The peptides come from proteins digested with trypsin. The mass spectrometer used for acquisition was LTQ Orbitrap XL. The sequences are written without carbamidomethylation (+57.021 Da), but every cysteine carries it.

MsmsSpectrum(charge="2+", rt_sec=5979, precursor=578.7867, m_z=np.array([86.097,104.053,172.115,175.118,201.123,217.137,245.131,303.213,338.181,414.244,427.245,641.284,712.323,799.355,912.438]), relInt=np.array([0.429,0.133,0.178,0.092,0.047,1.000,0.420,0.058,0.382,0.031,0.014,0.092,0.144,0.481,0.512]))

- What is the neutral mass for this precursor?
  Mass (neutral) 1155.559 Da, computed as (m/z − 1.00728) × 2.

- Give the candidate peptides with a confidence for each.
  MIISASTDYR (firm, 99%)

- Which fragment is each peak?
  175.118 y1, 338.181 y2, 641.284 y5, 712.323 y6, 799.355 y7, 912.438 y8, 245.131 b2, 217.137 a2, 201.123 int IS, 86.097 Imm-L/I, 104.053 Imm-M

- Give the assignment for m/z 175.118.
  The ion y1 accounts for m/z 175.118: the last residue (R), charge 1+.

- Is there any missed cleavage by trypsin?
  No missed sites.

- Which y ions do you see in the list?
  y1, y2, y5, y6, y7 and y8.

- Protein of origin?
  L-lactate dehydrogenase (lldD, Q88DT3), residues 1 to 10.